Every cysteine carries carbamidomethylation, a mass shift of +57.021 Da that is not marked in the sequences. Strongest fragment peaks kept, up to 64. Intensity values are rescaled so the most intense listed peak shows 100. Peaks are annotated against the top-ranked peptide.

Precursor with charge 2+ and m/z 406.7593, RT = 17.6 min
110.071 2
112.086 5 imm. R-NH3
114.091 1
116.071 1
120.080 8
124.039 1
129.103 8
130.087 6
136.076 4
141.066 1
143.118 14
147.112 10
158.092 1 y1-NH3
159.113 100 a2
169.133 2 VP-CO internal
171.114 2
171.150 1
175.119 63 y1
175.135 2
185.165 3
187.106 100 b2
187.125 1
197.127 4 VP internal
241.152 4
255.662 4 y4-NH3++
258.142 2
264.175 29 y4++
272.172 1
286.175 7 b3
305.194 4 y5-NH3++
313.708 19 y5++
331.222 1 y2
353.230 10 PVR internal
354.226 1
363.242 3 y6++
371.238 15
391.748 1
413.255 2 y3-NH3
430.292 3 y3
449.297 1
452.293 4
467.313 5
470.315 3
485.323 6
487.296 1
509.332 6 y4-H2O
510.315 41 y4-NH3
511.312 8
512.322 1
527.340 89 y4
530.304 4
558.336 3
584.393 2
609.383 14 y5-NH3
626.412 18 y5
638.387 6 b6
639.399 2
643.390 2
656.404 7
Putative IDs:
1. SVVPVRR (99%)
Chemical formula: C35H65N13O9; Theoretical neutral mass: 811.5028 Da; Error: +1.5 ppm; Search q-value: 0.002; Measured neutral mass: 811.504 Da; Specificity: one end was not made by the enzyme; Residues whose order the peaks leave open: none

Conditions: The sample was prepared from Arabidopsis thaliana. For digestion, trypsin was used. Instrument used: Q Exactive Plus.